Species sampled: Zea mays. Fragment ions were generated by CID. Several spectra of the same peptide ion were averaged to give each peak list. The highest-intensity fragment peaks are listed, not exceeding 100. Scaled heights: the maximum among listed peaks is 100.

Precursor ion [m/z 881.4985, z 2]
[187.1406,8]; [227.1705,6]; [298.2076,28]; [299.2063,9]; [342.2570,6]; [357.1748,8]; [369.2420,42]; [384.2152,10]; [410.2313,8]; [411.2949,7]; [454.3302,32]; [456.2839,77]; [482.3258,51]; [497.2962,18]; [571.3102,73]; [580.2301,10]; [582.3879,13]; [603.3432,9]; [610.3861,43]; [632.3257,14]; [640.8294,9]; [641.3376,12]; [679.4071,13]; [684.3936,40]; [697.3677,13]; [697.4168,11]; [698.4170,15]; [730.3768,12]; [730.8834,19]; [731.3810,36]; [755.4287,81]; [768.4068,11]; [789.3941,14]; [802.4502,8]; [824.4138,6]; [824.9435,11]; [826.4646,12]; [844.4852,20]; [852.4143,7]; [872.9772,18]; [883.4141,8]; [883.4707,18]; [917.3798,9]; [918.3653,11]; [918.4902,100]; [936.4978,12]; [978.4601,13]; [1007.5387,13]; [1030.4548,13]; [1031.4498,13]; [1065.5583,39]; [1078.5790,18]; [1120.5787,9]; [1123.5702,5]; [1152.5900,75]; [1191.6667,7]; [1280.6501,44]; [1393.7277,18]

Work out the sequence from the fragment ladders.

The precursor's neutral mass is 1760.982 Da, given m/z 881.4985 and charge 2+.

Stepping through the y ions from the C-terminus, beginning from water plus a proton (19.018):
y? 456.2839: +437.2661 = a stretch of undetermined residues
y? 571.3102: +115.0263 = D
y? 684.3936: +113.0834 = L/I
y? 755.4287: +71.0351 = A
y? 918.4902: +163.0615 = Y
y? 1065.5583: +147.0681 = F
y? 1152.5900: +87.0317 = S
y? 1280.6501: +128.0601 = Q
y? 1393.7277: +113.0776 = L/I
From the end of the y ladder to the whole peptide (MH+): 368.26 = a stretch of undetermined residues

Beginning at a proton (1.007), read the b ions from the N-terminus:
b2 227.1705: +226.1632 = a gap consistent with L/I + L/I
b3 298.2076: +71.0371 = A
b4 369.2420: +71.0344 = A
b5 482.3258: +113.0838 = L/I
b6 610.3861: +128.0603 = Q
b7 697.4168: +87.0307 = S
b8 844.4852: +147.0684 = F
b9 1007.5387: +163.0535 = Y
b10 1078.5790: +71.0403 = A
b11 1191.6667: +113.0877 = L/I

These singly charged ions give only part of the sequence: [226.1632]AALQSFYALD[437.2661]. Each L may be isoleucine.

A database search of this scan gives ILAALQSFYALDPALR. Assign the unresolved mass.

226.1632 Da is IL, whose residues add up to 226.168.
437.2661 Da is PALR, whose residues add up to 437.275.
The peptide's calculated mass is 1760.983 Da.

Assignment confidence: 99%
Peak labels: 227.1705 -> b2, 298.2076 -> b3, 299.2063 -> b3 isotope, 369.2420 -> b4, 384.2152 -> int(AALQ), 454.3302 -> a5, 456.2839 -> y4, 482.3258 -> b5, 571.3102 -> y5, 582.3879 -> a6, 610.3861 -> b6, 640.8294 -> y11 2+, 641.3376 -> y11 2+ isotope, 679.4071 -> b7-H2O, 684.3936 -> y6, 697.3677 -> y12 2+, 697.4168 -> b7, 755.4287 -> y7, 768.4068 -> y14 2+, 824.9435 -> y15 2+, 826.4646 -> b8-H2O, 844.4852 -> b8, 872.9772 -> precursor-NH3 2+, 918.4902 -> y8, 1007.5387 -> b9, 1065.5583 -> y9, 1078.5790 -> b10, 1152.5900 -> y10, 1191.6667 -> b11, 1280.6501 -> y11, 1393.7277 -> y12